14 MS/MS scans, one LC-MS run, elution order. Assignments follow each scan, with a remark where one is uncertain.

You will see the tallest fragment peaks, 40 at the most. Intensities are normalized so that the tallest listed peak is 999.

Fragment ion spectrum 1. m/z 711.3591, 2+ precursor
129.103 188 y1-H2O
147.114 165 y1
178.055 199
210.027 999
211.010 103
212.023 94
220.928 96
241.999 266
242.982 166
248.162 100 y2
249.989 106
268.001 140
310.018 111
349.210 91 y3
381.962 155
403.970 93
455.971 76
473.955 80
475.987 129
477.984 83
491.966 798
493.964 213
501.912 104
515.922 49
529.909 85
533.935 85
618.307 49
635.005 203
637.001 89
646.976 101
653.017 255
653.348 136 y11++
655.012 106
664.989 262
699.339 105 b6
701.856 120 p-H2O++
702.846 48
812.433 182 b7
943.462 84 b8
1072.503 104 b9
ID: DRENALIMETTK isolated at M+1 (99%)
Residues the ladder does not order: R2-L6

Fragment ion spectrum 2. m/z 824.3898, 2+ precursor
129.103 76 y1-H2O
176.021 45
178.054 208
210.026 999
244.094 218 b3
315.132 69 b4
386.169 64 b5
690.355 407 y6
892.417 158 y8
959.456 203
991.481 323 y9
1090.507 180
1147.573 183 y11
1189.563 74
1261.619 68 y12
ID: GDAAANGVVSDPDSMIK isolated at M+1 (90%)
Residues the ladder does not order: G1-A3, G7-V8, S10-D11, P12-K17

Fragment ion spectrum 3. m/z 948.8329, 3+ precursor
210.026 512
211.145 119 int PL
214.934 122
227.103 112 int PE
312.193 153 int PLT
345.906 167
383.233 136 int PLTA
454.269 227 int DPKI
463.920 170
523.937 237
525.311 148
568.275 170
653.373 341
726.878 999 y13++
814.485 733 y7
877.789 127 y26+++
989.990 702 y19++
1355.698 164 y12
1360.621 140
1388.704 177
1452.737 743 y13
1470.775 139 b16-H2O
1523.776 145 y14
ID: IVPLTAAAQPASAEAPPEAEDPKITEAR isolated at M+1 (60%)

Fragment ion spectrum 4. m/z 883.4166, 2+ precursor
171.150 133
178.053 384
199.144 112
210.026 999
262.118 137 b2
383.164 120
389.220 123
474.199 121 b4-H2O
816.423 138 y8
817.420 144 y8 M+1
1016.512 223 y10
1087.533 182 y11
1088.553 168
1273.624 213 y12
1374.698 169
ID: NFETWAEAGSPTAVER isolated at M+1 (90%)
Residues the ladder does not order: N1-F2, E3-T4, E7-A8, G9-R16

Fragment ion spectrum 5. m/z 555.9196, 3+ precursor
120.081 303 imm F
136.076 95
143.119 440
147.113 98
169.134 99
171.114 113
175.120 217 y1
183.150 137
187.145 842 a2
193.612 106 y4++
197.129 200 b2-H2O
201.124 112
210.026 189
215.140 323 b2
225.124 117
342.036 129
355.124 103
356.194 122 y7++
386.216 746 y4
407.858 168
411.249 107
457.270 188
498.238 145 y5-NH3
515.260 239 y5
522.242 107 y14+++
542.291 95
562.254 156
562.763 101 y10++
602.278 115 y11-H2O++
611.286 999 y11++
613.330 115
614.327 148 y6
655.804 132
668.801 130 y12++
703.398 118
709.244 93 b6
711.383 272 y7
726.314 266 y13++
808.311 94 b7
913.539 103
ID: TLDDPEVFPVEPGGR + a calcium ion in place of two protons (+37.947 Da) (site open) (90%)

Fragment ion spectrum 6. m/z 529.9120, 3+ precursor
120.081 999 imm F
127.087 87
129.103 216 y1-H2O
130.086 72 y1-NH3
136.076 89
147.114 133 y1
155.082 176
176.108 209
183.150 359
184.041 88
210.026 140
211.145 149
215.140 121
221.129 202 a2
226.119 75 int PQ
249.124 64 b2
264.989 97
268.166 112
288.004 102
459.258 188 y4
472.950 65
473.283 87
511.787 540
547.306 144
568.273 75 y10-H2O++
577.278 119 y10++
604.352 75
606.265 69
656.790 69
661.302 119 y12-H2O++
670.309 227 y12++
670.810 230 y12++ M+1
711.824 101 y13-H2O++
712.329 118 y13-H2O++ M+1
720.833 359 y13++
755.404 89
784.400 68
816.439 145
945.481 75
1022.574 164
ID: FTADLSLVEDPQSK plus a calcium ion in place of two protons (+37.947 Da), site not determined (40%)

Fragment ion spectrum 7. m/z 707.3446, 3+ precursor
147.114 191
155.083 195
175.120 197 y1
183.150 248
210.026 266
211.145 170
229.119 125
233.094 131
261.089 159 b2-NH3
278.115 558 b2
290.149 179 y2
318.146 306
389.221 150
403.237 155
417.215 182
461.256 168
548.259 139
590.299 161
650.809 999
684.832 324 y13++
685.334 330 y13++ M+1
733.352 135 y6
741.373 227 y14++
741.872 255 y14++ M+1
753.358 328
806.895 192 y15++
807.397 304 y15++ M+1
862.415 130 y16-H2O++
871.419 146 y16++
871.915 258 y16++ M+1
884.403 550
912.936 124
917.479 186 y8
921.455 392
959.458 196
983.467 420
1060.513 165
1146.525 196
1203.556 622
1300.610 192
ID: YNVEMIGADAHAIDKAEDR isolated at M+2 (90%)
Residues the ladder does not order: Y1-N2, G7-H11, A12-I13, D14-E17

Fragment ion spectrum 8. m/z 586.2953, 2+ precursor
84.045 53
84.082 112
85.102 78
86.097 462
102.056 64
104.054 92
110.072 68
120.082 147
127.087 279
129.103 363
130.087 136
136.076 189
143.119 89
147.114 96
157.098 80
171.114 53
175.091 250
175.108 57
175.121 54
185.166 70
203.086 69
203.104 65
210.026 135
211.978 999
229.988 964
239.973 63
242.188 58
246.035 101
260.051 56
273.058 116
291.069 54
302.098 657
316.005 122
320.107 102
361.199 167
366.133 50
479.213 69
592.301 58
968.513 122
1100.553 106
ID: no peptide assigned

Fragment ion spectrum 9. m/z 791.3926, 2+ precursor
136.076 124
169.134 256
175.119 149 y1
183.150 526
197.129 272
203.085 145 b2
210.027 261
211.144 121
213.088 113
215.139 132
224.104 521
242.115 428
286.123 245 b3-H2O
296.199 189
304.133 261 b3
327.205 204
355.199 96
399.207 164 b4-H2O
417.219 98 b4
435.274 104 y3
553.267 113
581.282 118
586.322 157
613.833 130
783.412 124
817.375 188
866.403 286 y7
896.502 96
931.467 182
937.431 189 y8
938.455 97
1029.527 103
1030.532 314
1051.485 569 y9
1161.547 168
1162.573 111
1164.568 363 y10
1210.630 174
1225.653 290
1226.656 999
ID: MATLLNASNDDFIR isolated at M+1 (99%)
Residues the ladder does not order: M1-A2, S8-D11, F12-I13

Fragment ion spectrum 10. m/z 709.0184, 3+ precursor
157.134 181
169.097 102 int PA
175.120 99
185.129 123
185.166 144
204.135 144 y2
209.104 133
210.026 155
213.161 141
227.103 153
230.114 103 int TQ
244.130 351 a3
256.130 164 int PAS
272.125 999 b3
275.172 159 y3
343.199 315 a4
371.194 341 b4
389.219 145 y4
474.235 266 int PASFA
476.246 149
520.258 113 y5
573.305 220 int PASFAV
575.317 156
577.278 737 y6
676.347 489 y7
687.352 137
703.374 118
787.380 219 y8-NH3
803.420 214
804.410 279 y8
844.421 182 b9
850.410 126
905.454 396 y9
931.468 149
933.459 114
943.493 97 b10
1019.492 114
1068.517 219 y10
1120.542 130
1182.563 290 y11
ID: N(+0.98)GVVPASFAVNYTQVGMNAGK (95%)
Residues the ladder does not order: N1-V3, P5-A9, G20-K21

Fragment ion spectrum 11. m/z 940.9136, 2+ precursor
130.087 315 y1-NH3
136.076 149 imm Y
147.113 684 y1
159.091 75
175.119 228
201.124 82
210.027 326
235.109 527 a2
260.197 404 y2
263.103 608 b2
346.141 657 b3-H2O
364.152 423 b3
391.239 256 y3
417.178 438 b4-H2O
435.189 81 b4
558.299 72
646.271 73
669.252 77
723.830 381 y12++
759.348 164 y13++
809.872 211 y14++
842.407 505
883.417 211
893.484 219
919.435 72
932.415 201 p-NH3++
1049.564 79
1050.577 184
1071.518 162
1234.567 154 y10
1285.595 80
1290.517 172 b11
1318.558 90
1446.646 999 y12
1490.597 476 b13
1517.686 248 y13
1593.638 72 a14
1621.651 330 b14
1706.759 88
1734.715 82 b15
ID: DFTAPDYSELEAEMLK + a sodium ion in place of a proton (+21.982 Da) (site open) (90%)

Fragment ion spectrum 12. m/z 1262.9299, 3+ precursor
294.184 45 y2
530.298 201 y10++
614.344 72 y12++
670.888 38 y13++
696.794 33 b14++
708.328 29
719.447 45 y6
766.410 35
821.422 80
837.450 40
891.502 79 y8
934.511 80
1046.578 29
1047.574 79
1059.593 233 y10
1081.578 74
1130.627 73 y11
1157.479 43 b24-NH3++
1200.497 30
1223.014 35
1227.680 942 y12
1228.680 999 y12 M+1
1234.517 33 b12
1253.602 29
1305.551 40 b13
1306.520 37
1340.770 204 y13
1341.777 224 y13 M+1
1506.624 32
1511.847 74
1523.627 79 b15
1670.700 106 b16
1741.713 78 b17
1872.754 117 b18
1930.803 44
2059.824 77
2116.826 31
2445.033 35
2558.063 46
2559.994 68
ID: EADDADFGREGAASMFAMGEGGTGIIPAPAGDAQILFK isolated at M+3 (90%)
Residues the ladder does not order: E1-A12, G19-I25, P29-A30, G31-D32, A33-L36, F37-K38

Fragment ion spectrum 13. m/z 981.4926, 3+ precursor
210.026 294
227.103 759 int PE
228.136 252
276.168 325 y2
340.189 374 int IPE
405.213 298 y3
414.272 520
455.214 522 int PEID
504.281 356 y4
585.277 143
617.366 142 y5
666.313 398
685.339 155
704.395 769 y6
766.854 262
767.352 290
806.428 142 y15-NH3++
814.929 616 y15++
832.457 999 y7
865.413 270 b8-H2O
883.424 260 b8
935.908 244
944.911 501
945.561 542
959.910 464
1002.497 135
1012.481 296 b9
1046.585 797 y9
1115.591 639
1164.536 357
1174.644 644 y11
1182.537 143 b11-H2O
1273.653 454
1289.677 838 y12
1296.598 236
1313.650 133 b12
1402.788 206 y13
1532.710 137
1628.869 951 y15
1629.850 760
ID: YTFGDVTVESTIPEIDGATLQSLVETR isolated at M+1 (90%)
Residues the ladder does not order: Y1-V8, S10-I12, P13-E14, G17-A18, T19-L20, T26-R27

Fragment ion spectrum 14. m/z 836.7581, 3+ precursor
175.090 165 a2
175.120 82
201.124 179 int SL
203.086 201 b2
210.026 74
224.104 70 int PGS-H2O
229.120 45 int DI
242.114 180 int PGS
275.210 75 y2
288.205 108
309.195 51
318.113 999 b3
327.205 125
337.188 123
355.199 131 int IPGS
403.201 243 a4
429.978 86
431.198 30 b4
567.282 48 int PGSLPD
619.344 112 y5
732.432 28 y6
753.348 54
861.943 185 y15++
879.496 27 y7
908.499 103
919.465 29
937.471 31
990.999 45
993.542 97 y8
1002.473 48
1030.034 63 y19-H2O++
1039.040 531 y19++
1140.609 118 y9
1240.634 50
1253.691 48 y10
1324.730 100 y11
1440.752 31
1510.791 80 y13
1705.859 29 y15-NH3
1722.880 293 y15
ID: MADIPGSLPDADALFNFITQDKK isolated at M+1 (99%)
Residues the ladder does not order: M1-A2, P5-L8, P9-D10, A11-D12, T19-D21

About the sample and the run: The enzyme used for digestion was trypsin. Instrument of acquisition: Q Exactive.